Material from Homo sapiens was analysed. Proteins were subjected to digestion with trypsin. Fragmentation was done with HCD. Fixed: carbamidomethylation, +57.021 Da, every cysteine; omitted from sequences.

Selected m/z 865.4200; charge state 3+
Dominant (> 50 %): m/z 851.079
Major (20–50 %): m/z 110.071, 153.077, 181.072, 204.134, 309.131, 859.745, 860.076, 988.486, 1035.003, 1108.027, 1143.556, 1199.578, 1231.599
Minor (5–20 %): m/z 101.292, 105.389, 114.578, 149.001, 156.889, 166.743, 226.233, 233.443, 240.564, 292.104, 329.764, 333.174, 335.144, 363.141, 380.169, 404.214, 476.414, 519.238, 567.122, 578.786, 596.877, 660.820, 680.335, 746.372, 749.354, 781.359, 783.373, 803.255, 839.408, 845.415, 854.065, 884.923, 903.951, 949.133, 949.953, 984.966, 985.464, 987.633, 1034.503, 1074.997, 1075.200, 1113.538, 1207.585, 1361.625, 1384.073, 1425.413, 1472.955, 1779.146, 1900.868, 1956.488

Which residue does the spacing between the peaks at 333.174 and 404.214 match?
Gap of 71.040 observed, consistent with residue mass 71.037 for alanine (A).

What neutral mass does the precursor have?
2593.238 Da, found by subtracting 1.00728 from the m/z and multiplying the difference by 3.

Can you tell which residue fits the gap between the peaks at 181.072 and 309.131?
The residue mass of glutamine (Q) is 128.059, which matches the gap of 128.059.

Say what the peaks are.
mz,ion
204.134,y2+ +GK
333.174,y3+ +E
404.214,y4+ +A
519.238,y5+ +D
746.372,y7+ +NI
988.486,y9+ +LE
1231.599,y11+ +GW
749.354,y13++ +HE
884.923,y16++ +LAS
984.966,y18++ +AE
1034.503,y19++ +V
1108.027,y20++ +F
1143.556,y21++ +A
1207.585,y22++ +Q
181.072,b1+ +[Carbamyl]-H
309.131,b2+ +Q
380.169,b3+ +A
578.786,y10-H2O++
292.104,b2-NH3+
363.141,b3-NH3+
153.077,a1+
859.745,p-NH3+++
110.071,imm. H
860.076,p-NH3+++ iso1
985.464,y18++ iso1
1035.003,y19++ iso1

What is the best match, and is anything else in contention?
[Carbamyl]-HQAFVAELASHEGWLENIDAEGK
Confidence: 99%
Next best: none